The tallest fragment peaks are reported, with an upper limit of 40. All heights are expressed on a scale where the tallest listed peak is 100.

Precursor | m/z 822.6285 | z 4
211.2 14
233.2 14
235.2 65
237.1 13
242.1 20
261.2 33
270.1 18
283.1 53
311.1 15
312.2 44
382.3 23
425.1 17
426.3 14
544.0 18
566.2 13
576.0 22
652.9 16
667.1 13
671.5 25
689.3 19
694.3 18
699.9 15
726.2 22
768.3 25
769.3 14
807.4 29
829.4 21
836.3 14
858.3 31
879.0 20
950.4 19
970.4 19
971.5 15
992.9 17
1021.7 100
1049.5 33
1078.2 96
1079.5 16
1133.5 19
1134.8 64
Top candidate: YFPHFIASDLGT(-h2o)EITYFSEHNFGQQDNK (35%); YFPHFIASDLGTEIT(-h2o)YFSEHNFGQQDNK (20%); YFPHFIASDLGTE(-h2o)ITYFSEHNFGQQDNK (15%); YFPHFIAS(-h2o)DLGTEITYFSEHNFGQQDNK (5%)
The fragments leave the site open.
Observed mass: 3286.485 Da
Interpreted peaks for the first candidate:
- 261.2: y2
- 689.3: y6
- 836.3: y7
- 950.4: y8
- 807.4: y13 2+
- 858.3: y14 2+
- 699.9: y18 3+
- 311.1: b2
- 1078.2: b9
- 992.9: b17 2+
- 283.1: a2

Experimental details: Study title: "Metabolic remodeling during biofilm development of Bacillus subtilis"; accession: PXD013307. Taxon: Bacillus subtilis subsp. subtilis NCIB 3610 = ATCC 6051 = DSM 10. The sample: strain: NCIB 3610; material: pellicle biofilm cells; time: 28 h. Enzyme: trypsin. MS2 fragmentation method: HCD. Low-resolution MS/MS; allow 0.5 m/z on fragment masses.